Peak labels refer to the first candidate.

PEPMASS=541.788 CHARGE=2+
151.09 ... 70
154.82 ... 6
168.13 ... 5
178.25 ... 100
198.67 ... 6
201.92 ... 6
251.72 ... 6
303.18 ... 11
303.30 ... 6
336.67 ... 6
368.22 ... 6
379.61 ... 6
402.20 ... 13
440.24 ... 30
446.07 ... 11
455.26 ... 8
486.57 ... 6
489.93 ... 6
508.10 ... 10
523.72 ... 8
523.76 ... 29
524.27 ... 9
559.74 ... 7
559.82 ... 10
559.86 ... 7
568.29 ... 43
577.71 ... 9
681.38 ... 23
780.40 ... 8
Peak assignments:
303.18,y2+
402.20,b4+
440.24,y3+
568.29,y4+
681.38,y5+
780.40,b7+
Top candidate: SSNLIQHQR
Estimated confidence: 0.80
Alternative assignments: SSNLLQHQR - 0.20
The sequence fits with Ile and with Leu.

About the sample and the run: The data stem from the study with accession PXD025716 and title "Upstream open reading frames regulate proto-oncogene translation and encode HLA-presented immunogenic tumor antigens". The sample was obtained from Homo sapiens. Sample details: material: CD34-enriched hematopoietic progenitor cells from mobilized blood; clinical group: benign (no hematological malignancy); extract: HLA class I peptides (W6/32 immunoaffinity); method: nano-LC-MS/MS, Orbitrap Fusion Lumos, CID, positive. The experiment did not involve protease digestion of the sample. The spectra were recorded with CID fragmentation.